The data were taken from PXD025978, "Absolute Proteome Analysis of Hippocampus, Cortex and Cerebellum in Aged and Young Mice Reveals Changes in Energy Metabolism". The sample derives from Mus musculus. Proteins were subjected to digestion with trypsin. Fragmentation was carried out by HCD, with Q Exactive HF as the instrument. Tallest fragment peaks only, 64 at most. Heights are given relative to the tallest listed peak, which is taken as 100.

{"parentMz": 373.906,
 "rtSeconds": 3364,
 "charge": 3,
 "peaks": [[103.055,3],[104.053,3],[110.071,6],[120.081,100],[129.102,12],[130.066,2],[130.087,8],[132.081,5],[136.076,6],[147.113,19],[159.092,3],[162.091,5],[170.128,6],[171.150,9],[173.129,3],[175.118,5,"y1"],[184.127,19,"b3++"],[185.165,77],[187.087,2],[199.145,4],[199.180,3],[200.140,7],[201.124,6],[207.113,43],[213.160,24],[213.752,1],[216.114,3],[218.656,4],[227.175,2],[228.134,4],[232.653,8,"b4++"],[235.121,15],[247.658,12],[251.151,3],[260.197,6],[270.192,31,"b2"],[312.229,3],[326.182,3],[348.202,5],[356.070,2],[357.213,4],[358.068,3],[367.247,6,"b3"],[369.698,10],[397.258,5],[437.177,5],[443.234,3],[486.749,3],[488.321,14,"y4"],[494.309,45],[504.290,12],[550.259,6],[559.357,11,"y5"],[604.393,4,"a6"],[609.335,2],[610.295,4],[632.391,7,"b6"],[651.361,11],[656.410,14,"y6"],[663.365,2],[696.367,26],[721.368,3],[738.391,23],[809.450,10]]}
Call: RLPPPAISLR (confidence 0.99)
PTMs: none
Formula: C51H90N16O12
Monoisotopic mass: 1118.6924 Da
Explained intensity: 17%
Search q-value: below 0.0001
Protein match: SH3 and multiple ankyrin repeat domains protein 1 (Shank1, D3YZU1)
Precursor neutral mass: 1118.696 Da
Likely interfering peptide: LVVISDPHIK, charge 3, m/z 374.23; its peaks: y1 147.113, b2 213.160, y2 260.197, b3 312.229, y3 397.258, y4 494.309, y5 609.335, y6 696.367, y7 809.450